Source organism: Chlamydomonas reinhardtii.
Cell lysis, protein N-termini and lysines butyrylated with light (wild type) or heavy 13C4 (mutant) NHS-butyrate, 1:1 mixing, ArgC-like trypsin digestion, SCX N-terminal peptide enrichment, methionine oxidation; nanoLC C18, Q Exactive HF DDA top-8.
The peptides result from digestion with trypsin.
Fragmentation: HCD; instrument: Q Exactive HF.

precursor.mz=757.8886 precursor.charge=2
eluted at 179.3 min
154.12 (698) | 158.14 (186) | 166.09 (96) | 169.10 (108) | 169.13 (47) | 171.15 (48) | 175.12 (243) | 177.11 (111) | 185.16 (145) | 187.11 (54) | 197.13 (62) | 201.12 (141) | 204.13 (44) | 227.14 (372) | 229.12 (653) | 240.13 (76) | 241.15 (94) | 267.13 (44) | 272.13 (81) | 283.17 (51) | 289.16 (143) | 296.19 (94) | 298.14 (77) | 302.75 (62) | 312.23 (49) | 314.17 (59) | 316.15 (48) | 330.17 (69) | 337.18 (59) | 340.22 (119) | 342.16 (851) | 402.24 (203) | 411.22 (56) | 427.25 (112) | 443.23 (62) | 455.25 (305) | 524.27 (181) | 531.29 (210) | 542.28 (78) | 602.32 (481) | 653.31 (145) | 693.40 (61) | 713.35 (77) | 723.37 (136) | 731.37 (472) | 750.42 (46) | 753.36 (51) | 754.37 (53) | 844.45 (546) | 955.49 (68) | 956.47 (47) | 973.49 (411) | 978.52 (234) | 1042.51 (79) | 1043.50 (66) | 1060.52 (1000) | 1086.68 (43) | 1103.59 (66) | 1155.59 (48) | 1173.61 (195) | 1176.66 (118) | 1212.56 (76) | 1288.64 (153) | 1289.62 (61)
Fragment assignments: 175.12: y1; 201.12: LS internal; 227.14: b2; 229.12: LD internal; 272.13: y2-NH3; 289.16: y2; 298.14: DLS-H2O internal; 314.17: a3; 316.15: DLS internal; 330.17: LSE internal; 342.16: b3; 402.24: y3; 427.25: a4; 455.25: b4; 524.27: b5-H2O; 531.29: y4; 542.28: b5; 602.32: y5; 653.31: b6-H2O; 713.35: y6-H2O; 731.37: y6; 844.45: y7; 955.49: y8-H2O; 956.47: y8-NH3; 973.49: y8; 1042.51: y9-H2O; 1043.50: y9-NH3; 1060.52: y9; 1155.59: y10-H2O; 1173.61: y10; 1288.64: y11
ID: (+42.01)-ALDLSELEAELNR
Confidence: 0.99
Next best: nothing close
Formula: C64H107N17O25
Calculated mass: 1513.7624 Da
Backbone bonds with an ion: 11 of 12
Source protein: Kinetochore protein SPC25 (CHLRE_16g658600v5, A0A2K3CTF3)
Residues: 2-14
Organism: Chlamydomonas reinhardtii
Stretches of unproven order: A1-L2